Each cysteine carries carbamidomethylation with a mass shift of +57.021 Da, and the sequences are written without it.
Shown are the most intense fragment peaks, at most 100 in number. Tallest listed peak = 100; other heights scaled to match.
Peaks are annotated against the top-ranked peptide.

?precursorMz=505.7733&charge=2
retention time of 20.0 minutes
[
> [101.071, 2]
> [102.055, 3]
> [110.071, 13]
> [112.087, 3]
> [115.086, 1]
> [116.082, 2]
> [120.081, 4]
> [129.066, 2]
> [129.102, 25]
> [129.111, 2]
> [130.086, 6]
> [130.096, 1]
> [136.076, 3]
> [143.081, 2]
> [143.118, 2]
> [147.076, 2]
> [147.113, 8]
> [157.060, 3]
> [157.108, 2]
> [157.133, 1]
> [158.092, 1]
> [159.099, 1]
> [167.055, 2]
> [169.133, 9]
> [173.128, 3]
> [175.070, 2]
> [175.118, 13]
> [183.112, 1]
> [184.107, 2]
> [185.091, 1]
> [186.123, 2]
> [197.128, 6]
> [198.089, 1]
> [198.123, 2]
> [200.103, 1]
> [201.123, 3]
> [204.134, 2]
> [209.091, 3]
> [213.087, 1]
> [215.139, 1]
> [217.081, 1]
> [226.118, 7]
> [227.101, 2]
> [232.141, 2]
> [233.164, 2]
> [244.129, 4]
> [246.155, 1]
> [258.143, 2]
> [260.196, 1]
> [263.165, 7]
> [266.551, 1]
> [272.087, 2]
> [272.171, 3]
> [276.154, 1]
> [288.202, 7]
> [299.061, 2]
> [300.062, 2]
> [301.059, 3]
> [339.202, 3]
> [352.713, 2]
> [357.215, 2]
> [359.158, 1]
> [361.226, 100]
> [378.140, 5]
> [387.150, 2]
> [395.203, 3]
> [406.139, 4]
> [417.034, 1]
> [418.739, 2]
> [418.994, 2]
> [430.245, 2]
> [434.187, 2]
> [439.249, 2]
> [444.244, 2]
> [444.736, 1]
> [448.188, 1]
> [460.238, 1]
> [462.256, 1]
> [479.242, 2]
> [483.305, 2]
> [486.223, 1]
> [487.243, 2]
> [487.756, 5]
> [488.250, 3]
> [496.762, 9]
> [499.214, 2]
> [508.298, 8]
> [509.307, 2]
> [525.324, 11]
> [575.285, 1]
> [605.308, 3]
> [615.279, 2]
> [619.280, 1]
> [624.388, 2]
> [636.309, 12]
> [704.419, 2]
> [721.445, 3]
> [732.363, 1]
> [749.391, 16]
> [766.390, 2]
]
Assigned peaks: y1 (175.12), y2 (272.17), y4 (525.32), y4^2 (263.17), y5 (624.39), y6 (721.45), y6^2 (361.23), y7^2 (418.74), y8^2 (462.26), b2 (175.07), b4 (387.15), b5 (486.22), y1-H2O (157.11), y1-NH3 (158.09), y4-NH3 (508.30), y6-NH3 (704.42), y6-NH3^2 (352.71), b2-H2O (157.06), b3-H2O (272.09), a2 (147.08), a4 (359.16), prec-H2O^2 (496.76), int(PV-CO) (169.13), int(DP-CO) (185.09), int(PV) (197.13), int(DP) (213.09), imm(R-NH3) (112.09), imm(R) (129.11)
Call: SSDPVPRPR
Match probability: 99%
Close rivals: none close
Modifications: none
Molecular formula: C42H71N15O14
Backbone bonds with an ion: 7 of 8
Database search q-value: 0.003

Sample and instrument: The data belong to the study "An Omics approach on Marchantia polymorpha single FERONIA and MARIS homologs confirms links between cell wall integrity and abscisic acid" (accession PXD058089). Biological source: Marchantia polymorpha. Experimental condition: run type: fraction series; material: thallus with rhizoids; pooled conditions: Tak-1, Tak-2, Mpfer-1, Mpmri-1; extract: strong cation exchange fractionation; fraction: SCX fraction 8. Protein digestion was performed with trypsin. Fragmentation: HCD; instrument: Q Exactive Plus.